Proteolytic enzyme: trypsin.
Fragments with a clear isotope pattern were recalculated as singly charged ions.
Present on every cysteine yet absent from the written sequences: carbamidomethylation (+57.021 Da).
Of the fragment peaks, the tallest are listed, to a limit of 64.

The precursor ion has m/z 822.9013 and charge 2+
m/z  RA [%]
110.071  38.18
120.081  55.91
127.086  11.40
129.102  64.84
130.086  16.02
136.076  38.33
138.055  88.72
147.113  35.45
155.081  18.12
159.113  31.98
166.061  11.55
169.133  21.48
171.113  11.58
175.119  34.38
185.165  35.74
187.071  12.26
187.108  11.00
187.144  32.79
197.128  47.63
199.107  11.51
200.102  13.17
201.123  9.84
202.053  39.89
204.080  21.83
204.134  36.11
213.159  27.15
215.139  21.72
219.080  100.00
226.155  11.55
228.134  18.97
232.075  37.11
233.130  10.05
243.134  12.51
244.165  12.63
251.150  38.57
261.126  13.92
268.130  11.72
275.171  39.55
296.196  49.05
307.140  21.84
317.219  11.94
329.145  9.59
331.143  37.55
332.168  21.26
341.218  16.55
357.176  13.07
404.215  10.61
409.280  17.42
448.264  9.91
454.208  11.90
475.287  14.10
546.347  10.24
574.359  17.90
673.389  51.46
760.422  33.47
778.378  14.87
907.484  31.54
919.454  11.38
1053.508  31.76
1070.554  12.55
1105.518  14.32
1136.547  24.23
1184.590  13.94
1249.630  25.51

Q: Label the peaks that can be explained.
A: imm(F) (120.081) | y1-H2O (129.102) | y1-NH3 (130.086) | imm(Y) (136.076) | y1 (147.113) | b2-CH4SO (155.081) | y2-NH3 (187.108) | y2 (204.134) | b2 (219.080) | y3 (275.171) | b3 (332.168) | internal-IEN (357.176) | y5 (475.287) | y7 (673.389) | y8 (760.422) | y14-H2O++ (778.378) | y9 (907.484) | y10-NH3 (1053.508) | y10 (1070.554) | y11 (1184.590)

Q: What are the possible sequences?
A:
1. AM[Oxidation]IENYFSPTSIAGK | very strong